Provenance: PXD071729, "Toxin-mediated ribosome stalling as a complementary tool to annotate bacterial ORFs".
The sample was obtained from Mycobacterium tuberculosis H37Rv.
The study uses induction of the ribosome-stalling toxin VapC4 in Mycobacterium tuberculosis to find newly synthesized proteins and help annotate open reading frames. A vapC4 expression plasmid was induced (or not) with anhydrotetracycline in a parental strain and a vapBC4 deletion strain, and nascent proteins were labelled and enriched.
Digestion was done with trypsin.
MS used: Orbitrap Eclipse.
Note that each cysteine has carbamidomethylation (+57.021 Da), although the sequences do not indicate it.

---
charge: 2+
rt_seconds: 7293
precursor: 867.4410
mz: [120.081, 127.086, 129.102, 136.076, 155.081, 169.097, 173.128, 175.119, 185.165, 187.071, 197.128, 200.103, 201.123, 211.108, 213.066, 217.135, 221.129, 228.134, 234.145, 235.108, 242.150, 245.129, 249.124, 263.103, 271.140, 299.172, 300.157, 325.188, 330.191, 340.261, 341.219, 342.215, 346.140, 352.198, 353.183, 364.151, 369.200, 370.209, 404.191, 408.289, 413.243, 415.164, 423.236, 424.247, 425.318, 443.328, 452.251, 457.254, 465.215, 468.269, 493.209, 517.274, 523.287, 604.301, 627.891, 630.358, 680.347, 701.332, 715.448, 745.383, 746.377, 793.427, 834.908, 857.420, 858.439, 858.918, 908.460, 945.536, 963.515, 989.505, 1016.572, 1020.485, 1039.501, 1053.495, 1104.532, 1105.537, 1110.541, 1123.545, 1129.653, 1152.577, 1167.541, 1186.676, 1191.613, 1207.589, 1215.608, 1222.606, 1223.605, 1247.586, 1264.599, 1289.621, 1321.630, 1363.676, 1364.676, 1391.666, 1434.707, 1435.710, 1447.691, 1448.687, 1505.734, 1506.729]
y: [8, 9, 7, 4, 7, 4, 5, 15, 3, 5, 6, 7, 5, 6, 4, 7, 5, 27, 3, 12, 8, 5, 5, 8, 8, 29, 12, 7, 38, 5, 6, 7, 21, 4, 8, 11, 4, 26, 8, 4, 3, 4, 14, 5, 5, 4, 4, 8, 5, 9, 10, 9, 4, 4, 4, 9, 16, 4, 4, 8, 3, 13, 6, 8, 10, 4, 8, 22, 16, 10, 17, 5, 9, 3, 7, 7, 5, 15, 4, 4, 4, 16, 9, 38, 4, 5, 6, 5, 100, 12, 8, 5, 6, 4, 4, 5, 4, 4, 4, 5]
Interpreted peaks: y1 = 175.119, b2 = 187.071, b3 = 300.157, y3 = 369.200, b4 = 413.243, y4 = 468.269, y11++ = 604.301, y6 = 680.347, y7 = 793.427, prec-H2O++ = 858.439, prec-NH3++ = 858.918, y8 = 908.460, y9 = 1039.501, y10 = 1110.541, y11 = 1207.589, y12 = 1321.630, y13 = 1434.707, y13 13C = 1435.710
Interpretation: GEILNPAMDLPDVHGR
Probability correct: 0.90
Modified residues: none | Formula: C74H120N22O24S
Probably mixed in: VQAAVPFYGVYDFTR, 2+, precursor 866.94. Ions: b2 = 228.134, b3 = 299.172, b4 = 370.209, y3 = 423.236, y7 = 857.420, y8 = 1020.485, y10 = 1264.599, y11 = 1363.676